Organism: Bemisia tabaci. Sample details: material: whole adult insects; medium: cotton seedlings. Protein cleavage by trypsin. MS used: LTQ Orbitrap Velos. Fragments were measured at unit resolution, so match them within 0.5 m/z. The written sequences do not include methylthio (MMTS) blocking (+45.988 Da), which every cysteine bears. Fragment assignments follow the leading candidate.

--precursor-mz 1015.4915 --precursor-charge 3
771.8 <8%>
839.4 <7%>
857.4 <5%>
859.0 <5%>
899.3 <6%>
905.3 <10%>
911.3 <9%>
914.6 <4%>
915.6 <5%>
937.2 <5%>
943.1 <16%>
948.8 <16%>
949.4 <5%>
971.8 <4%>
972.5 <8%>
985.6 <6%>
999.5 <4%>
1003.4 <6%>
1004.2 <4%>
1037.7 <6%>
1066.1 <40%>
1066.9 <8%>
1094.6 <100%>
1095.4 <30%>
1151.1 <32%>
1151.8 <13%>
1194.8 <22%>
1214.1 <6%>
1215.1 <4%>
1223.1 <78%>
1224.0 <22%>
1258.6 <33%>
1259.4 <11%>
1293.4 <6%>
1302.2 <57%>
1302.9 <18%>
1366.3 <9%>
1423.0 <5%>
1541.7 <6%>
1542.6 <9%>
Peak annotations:
999.5  y8
859.0  y15++
915.6  y16++ +I
1037.7  y18++ +MI
1066.1  y19++ +G
1094.6  y20++ +G
1151.1  y21++ +I
1194.8  y22++ +S
1223.1  y23++ +G
1258.6  y24++ +A
1302.2  y25++ +S
1366.3  y26++ +Q
911.3  y26+++
1423.0  y27++ +L
948.8  y27+++
857.4  b9
914.6  b10 +G
905.3  y26-H2O+++
943.1  y27-H2O+++
Rank 1: TVLQSAGSIGGMIITTEAMIADHQDENNK (90%)
Modified residues: none | Mass error: -2.1 ppm | Cleavages seen: 13 of 28 | Measured neutral mass: 3043.453 Da | Residues the ladder does not order: T1-V2, M12-I13, T15-A21, D22-K29